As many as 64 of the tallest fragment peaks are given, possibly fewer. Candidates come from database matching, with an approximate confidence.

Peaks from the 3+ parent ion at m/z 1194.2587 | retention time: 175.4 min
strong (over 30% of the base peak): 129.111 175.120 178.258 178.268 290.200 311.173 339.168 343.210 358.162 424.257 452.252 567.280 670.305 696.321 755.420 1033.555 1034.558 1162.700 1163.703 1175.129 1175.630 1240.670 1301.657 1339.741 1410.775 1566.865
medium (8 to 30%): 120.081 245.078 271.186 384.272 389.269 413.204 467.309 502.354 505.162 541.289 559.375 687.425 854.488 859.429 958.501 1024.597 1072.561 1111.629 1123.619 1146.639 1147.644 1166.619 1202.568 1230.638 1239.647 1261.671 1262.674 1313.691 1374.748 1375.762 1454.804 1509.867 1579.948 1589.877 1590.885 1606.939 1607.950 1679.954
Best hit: (pyro)-QNILDEMEFEPSIDAADIGVAVESGIVTLTGHAR, firm
Monoisotopic mass: 3579.7403 Da; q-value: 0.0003; Measured neutral mass: 3579.754 Da; Residues the ladder does not order: Q1-I3, M7-F9, P11-D17, G19-V20, G25-I26, T28-L29, T30-A33
Labelled peaks: 120.081 is Imm-F, 175.120 is y1, 245.078 is DE internal, 311.173 is a3, 339.168 is b3, 358.162 is LDE internal, 413.204 is PSID internal, 424.257 is a4, 452.252 is b4, 505.162 is DEME internal, 541.289 is y5, 567.280 is b5, 696.321 is b6, 755.420 is y7, 854.488 is y8, 1024.597 is y10, 1111.629 is y11, 1166.619 is y24-NH3^2, 1175.129 is y24^2, 1175.630 is y24^2+i, 1230.638 is y25-H2O^2, 1239.647 is y25^2, 1240.670 is y12, 1339.741 is y13, 1410.775 is y14, 1566.865 is y16, 1679.954 is y17

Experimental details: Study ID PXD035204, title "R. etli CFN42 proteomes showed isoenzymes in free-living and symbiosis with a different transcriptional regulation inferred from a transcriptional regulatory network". The biological source of the sample is Rhizobium etli CFN 42. Sample details: strain: CFN42; material: bacteroids from root nodules; setting: symbiosis with Phaseolus vulgaris; time: 18 days post-inoculation. Digest: trypsin. Fragmentation: HCD; instrument: LTQ.